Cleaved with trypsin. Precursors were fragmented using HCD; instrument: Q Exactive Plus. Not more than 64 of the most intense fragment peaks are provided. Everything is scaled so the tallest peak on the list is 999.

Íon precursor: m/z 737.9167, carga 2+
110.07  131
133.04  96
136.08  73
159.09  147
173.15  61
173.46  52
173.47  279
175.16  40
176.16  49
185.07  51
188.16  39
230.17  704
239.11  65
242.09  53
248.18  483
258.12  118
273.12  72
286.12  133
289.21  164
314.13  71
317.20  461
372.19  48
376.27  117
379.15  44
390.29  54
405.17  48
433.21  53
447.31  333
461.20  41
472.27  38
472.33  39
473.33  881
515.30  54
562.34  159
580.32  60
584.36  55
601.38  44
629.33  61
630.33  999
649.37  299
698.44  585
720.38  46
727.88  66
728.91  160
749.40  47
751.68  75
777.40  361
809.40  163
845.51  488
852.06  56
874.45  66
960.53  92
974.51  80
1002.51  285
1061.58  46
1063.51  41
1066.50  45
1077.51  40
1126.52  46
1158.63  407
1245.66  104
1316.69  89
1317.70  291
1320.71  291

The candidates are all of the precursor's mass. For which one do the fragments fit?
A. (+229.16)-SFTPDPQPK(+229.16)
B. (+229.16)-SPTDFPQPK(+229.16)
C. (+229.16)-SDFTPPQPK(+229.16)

B.

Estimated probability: 99%
Peak assignments:
230.17: tag ion
289.21: a1
314.13: int(PTD)
317.20: b1
376.27: y1
461.20: int(PTDF)
473.33: y2
515.30: b3
584.36: y3-NH3
601.38: y3
630.33: b4
698.44: y4
728.91: parent-H2O++
749.40: a5
777.40: b5
845.51: y5
874.45: b6
960.53: y6
974.51: a7
1002.51: b7
1061.58: y7
1158.63: y8